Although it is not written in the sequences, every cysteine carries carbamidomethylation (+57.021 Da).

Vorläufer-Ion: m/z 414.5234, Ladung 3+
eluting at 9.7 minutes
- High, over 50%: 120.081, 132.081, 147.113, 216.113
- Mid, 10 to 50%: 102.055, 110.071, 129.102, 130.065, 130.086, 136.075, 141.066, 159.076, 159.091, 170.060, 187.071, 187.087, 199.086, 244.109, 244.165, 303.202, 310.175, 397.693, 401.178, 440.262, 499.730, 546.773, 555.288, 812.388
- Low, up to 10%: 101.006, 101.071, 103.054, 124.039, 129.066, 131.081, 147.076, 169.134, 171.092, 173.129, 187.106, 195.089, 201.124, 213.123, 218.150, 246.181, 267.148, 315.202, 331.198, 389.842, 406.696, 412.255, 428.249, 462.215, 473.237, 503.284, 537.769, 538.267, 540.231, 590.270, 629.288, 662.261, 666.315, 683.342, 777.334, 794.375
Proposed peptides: {"GWGEEQN[Deamidated]HGVK": "98%"}
PTMs: deamidation on N7
Molecular formula: C53H76N16O19
Precursor mass error: +0.9 ppm
Peak assignments: {"immonium Q": 101.07, "immonium E": 102.06, "immonium H": 110.07, "y1-H2O": 129.10, "y1-NH3": 130.09, "y1": 147.11, "immonium W": 159.09, "a2": 216.11, "b2": 244.11, "y2": 246.18, "y3": 303.20, "y7-H2O++": 397.69, "y7++": 406.70, "y4": 440.26, "y8-H2O++": 462.22, "y9++": 499.73, "y5-NH3": 538.27, "y5": 555.29, "y6-NH3": 666.32, "y6": 683.34, "y7-H2O": 794.38, "y7": 812.39}

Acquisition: Taxonomy: Homo sapiens. Experimental condition: method: Q Exactive, LC-MS/MS. Enzymatic digestion was performed using trypsin. Peptide fragmentation: HCD.